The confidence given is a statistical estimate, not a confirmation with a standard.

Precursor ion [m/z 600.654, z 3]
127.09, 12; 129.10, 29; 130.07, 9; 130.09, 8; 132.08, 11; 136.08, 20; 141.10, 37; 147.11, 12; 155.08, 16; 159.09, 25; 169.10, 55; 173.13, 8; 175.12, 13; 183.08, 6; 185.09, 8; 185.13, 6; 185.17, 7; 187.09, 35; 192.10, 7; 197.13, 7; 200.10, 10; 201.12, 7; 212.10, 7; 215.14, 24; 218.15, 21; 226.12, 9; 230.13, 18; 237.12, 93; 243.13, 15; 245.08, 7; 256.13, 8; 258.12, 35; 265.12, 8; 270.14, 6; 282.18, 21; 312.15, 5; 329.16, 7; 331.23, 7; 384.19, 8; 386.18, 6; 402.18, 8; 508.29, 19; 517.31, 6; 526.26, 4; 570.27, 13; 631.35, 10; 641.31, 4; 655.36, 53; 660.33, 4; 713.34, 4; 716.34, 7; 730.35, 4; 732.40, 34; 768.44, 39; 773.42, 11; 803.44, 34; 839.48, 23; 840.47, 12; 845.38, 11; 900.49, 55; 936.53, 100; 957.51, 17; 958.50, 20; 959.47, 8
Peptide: AWAQTTALGPATNWIAK (99%)
Modifications: none; Elemental formula: C83H126N22O23; Observed mass: 1798.940 Da
Assignments:
y8+ 900.49
b2+ 258.12
y6+ 732.40
y7+ 803.44
y1-H2O+ 129.10
imm W 159.09
y2+ 218.15
a2+ 230.13
y9+ 957.51
int(PATNW) 570.27
y1+ 147.11
y5+ 631.35
int(GPA) 226.12
y1-NH3+ 130.09
int(TNW) 402.18
int(PATN) 384.19
y3+ 331.23
b3+ 329.16
y2-NH3+ 201.12
int(WAQ) 386.18
int(PAT) 270.14
y4+ 517.31
b7+ 730.35
b6-H2O+ 641.31

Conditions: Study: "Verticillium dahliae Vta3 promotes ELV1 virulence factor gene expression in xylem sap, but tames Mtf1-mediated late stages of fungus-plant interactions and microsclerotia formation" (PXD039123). Species sampled: Verticillium dahliae JR2. The study examines how the transcription factor Vta3 of the tomato wilt fungus Verticillium dahliae controls virulence genes and the regulator Mtf1. For proteomics, GFP-Trap pull-downs from the wild type, a free-GFP strain and a Vta3-GFP strain tested whether Mtf1 co-purifies with Vta3. Digest: trypsin. Spectra were acquired on Q Exactive HF. Processing: isotope clusters collapsed and converted to charge 1; other peaks left as measured.